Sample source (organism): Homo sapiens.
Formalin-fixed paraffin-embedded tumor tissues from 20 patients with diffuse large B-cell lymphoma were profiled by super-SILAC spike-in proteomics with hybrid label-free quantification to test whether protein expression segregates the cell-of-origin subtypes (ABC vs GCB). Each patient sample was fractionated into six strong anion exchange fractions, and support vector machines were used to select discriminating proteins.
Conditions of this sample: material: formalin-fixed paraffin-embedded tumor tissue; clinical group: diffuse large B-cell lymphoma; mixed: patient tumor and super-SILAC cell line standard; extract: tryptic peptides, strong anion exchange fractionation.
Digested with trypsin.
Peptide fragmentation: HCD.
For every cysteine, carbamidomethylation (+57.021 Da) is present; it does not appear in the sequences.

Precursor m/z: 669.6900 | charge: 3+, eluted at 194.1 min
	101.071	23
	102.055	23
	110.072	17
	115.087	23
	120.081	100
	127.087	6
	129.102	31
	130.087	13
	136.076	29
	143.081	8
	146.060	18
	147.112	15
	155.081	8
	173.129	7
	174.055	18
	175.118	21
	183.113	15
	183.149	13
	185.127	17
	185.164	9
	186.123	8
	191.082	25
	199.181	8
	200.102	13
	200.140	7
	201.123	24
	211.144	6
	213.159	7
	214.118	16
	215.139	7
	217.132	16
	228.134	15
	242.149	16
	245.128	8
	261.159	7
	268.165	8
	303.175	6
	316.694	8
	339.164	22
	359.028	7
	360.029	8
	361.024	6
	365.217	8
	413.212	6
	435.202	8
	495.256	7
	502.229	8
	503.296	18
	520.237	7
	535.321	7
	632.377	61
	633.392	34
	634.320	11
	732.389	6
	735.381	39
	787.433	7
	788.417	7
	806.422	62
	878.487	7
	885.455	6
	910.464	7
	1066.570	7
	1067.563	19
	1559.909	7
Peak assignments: {"175.118": "y1", "303.175": "y2", "503.296": "y4", "735.381": "y6", "806.422": "y7", "520.237": "b4", "732.389": "b6", "788.417": "y7-H2O", "339.164": "b3-H2O", "502.229": "b4-H2O", "102.055": "a1", "201.123": "a2", "101.071": "imm(Q)", "136.076": "imm(Y)"}
Candidate: EVQYIVLQ[+0.9840]NIATMSIQR
P(correct): 50%
Alternatives: EVQYIVLQN[+0.9840]IATMSIQR - 35%; EVQYIVLQNIATMSIQR at M+1 - 5%
Protein match: AP-3 complex subunit beta-1 (AP3B1, O00203)
Protein positions: 348-364
Species: Homo sapiens